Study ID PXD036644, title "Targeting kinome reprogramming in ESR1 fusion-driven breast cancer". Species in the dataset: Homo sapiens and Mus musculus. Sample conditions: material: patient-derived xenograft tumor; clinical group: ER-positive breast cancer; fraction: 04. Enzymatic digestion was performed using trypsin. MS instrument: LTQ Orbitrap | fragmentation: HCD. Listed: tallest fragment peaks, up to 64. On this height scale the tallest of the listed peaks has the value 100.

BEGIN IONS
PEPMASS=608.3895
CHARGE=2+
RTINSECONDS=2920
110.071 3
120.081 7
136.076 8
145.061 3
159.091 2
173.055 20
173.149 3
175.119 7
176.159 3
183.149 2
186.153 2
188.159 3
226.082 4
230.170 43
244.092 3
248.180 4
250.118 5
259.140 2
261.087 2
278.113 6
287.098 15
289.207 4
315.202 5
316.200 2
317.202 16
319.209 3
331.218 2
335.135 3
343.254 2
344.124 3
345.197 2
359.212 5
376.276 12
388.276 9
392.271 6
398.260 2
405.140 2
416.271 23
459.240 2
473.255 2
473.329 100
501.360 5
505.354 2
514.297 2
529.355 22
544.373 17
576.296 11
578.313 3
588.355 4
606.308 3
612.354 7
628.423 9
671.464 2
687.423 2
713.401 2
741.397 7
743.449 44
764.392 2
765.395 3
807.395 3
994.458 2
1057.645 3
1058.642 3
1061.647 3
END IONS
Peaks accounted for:
m/z 376.276: y(1) +K[TMT6plex]
m/z 473.329: y(2) +P
m/z 588.355: y(3) +D
m/z 687.423: y(4) +V
m/z 317.202: b(1) +[TMT6plex]-S
m/z 416.271: b(2) +V
m/z 529.355: b(3) +I
m/z 628.423: b(4) +V
m/z 743.449: b(5) +D
m/z 398.260: b(2)-H2O
m/z 289.207: a(1)
m/z 388.276: a(2)
m/z 501.360: a(3)
m/z 230.170: tag ion
Possible peptides:
  [TMT6plex]-SVIVDPK[TMT6plex] - almost certain
Mods: a TMT 6/10/11-plex tag on the N-terminus and a TMT 6/10/11-plex tag on K7
Formula: C50[13C]8H100N10[15N]2O15
Bond coverage: 6 of 6
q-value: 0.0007
Peptide ends: one end was not made by the enzyme